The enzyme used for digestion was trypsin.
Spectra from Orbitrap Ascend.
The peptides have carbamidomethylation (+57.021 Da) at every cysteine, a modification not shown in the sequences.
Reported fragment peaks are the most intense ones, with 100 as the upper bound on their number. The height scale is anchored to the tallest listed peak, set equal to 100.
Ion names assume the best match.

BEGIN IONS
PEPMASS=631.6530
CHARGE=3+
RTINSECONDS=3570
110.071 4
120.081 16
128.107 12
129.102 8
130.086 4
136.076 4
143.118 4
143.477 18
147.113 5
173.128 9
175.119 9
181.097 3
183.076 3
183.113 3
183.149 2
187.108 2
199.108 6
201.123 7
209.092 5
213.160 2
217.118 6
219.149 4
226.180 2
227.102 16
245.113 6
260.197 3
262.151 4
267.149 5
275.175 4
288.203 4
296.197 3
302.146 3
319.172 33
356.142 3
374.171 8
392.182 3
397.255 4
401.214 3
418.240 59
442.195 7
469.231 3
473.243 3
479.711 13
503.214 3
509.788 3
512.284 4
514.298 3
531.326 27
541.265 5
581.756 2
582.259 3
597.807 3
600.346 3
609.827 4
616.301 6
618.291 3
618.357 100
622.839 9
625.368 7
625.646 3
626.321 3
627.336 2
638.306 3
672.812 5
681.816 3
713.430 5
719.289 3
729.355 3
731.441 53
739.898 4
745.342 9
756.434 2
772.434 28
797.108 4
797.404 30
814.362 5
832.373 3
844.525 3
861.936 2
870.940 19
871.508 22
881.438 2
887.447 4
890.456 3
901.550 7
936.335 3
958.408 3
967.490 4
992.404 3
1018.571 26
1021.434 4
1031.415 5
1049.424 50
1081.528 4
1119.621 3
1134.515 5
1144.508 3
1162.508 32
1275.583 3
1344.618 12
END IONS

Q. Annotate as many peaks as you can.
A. y1 +R 175.119; y2 +S 262.151; y3 +G 319.172; y4 +V 418.240; y5 +I 531.326; y6 +S 618.357; y7 +L 731.441; y8 +L 844.525; y9 +G 901.550; b4 469.231; b5 +F 616.301; b6 +E 745.342; b7 +S 832.373; b8 +C 992.404; b9 +G 1049.424; b10 +L 1162.508; b11 +L 1275.583; y3-NH3 302.146; y4-NH3 401.214; y5-NH3 514.298; y6-H2O 600.346; y7-H2O 713.430; b7-H2O 814.362; b9-H2O 1031.415; b10-H2O 1144.508; b12-H2O 1344.618; a2 183.149; a9 1021.434; a10 1134.515; precursor-H2O+++ 625.646; int LS-CO 173.128; int LS-H2O 183.113; int PE-CO 199.108; int LS 201.123; int PE-H2O 209.092; int IV 213.160; int PE 227.102; int PEEF 503.214; int PEEFES 719.289; imm F 120.081

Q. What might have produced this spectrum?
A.
- IPEEFESCGLLSIVGSR | high

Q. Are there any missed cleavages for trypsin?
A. No missed sites.